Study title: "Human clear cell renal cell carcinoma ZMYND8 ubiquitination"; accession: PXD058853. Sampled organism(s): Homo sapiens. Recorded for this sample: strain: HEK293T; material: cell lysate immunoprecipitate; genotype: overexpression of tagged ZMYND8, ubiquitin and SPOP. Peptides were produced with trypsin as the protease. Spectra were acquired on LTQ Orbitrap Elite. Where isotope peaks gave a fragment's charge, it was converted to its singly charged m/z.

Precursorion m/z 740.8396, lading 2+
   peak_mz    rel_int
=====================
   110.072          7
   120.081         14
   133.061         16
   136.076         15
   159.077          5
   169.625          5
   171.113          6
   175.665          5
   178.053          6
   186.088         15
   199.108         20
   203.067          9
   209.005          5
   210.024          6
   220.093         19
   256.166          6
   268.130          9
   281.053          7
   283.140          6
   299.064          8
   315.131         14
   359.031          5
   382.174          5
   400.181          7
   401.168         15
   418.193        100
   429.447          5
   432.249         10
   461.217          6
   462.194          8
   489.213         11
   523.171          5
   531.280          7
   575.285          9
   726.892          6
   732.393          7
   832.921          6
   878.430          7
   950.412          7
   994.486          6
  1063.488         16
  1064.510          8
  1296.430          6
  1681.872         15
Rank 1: NAEFLTC(cam)NIPTSN [99%]
Modified residues: carbamidomethylation on C7
Chemical formula: C62H97N17O23S
Calculated mass: 1479.6664 Da
Precursor error: -1.2 ppm
Matched intensity: 61%
Cleavages seen: 8 of 12
Protein match: Double-stranded RNA-specific adenosine deaminase (ADAR, P55265)
Position in protein: 386-398
Organism: Homo sapiens
Precursor neutral mass: 1479.665 Da
Peak labels: y(1) +N at 133.061, y(2) +S at 220.093, y(4) +PT at 418.193, y(5) +I at 531.280, b(2) +NA at 186.088, b(3) +E at 315.131, b(4) +F at 462.194, b(5) +L at 575.285, b(8) +TC(cam)N at 950.412, b(9) +I at 1063.488, y(2)-NH3 at 203.067, y(4)-H2O at 400.181, y(4)-NH3 at 401.168, internal-PT-CO at 171.113, internal-PT at 199.108, internal-LTC(cam)N at 489.213, immonium F at 120.081